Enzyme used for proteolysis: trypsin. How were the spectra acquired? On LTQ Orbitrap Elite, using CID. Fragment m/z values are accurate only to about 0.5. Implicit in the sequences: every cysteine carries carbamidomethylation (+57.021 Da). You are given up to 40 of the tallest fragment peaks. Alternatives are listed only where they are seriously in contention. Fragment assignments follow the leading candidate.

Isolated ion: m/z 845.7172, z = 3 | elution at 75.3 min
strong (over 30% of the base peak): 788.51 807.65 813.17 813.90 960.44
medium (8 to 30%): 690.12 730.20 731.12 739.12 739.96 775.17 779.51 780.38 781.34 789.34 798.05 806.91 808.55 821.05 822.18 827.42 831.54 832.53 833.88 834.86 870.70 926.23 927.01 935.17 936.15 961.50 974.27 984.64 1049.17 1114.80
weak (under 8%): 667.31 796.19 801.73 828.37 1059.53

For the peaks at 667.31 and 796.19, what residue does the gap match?
The residue mass of glutamate (E) is 129.04, which matches the gap of 128.88.

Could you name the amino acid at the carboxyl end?
Lysine [K].

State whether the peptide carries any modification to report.
Yes. Modification entry: phosphorylation on S11.

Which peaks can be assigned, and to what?
831.54 y7, 960.44 y8 +E, 1059.53 y9 +V, 870.70 y14++, 984.64 y16++ +VE, 1049.17 y17++ +E, 1114.80 y18++ +M, 667.31 b6, 796.19 b7 +E, 788.51 b13++, 739.12 b12++ or b13-H3PO4++, 813.17 p-H3PO4+++, 832.53 y7 iso1, 961.50 y8 iso1

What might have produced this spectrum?
GSYMEVEDNRS[Phospho]QVETEDLILK
Estimated confidence: 0.99
Other possibilities: none

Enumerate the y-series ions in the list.
y7, y8, y9, y14, y16, y17 and y18.

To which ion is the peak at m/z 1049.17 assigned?
What appears at m/z 1049.17 is y17++, namely the last 17 residues (EVEDNRSQVETEDLILK), charge 2+.